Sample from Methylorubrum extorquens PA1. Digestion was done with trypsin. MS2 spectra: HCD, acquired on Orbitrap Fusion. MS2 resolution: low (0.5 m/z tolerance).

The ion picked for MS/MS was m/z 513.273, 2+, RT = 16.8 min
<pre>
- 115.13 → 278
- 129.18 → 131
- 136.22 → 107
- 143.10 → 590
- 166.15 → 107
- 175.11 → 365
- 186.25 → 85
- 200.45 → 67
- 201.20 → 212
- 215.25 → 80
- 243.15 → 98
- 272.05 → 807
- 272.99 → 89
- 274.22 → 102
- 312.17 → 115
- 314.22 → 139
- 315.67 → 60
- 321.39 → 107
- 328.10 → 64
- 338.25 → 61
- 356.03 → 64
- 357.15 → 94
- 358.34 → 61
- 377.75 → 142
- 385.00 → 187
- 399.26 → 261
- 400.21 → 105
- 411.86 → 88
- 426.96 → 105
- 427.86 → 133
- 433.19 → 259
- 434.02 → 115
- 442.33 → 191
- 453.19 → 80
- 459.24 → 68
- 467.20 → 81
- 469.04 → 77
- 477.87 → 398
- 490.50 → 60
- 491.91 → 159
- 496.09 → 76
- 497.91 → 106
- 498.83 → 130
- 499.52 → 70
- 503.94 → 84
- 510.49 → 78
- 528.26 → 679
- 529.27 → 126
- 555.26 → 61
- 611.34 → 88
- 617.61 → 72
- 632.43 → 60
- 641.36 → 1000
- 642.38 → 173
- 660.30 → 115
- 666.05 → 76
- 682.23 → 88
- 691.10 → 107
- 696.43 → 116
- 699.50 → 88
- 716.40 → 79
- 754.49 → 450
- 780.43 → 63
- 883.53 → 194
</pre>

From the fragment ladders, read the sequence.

The precursor ion at m/z 513.273 carries charge 2+, so its neutral mass is 1024.531 Da.

Take water plus a proton (19.018) as the start and read the y series from the C-terminus:
y1 175.11: +156.09 = R
y2 312.17: +137.06 = H
y3 399.26: +87.09 = S
y4 528.26: +129.00 = E
y5 641.36: +113.10 = L/I
y6 754.49: +113.13 = L/I
y7 883.53: +129.04 = E
End of the y ladder to MH+: 142.01 = a mass that would fit A + A

b ladder as read from the N-terminus, with a proton (1.007) as the base:
b2 143.10: +142.09 = a mass that would fit A + A
b3 272.05: +128.95 = E

These singly charged ions give only part of the sequence: <142.09>ELLESHR. Read L as L or I.

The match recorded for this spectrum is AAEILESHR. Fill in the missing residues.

142.09 = AA (calculated 142.074)
Whole peptide: calculated 1024.530 Da, measured 1024.531.

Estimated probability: 99%
Fragment annotation: {"115.13": "a2+", "143.10": "b2+", "175.11": "y1+", "272.05": "b3+", "312.17": "y2+", "321.39": "y5++", "377.75": "y6++", "399.26": "y3+", "442.33": "y7++", "477.87": "y8++", "528.26": "y4+", "529.27": "y4+ M+1", "641.36": "y5+", "642.38": "y5+ M+1", "696.43": "b7-H2O+", "754.49": "y6+", "883.53": "y7+"}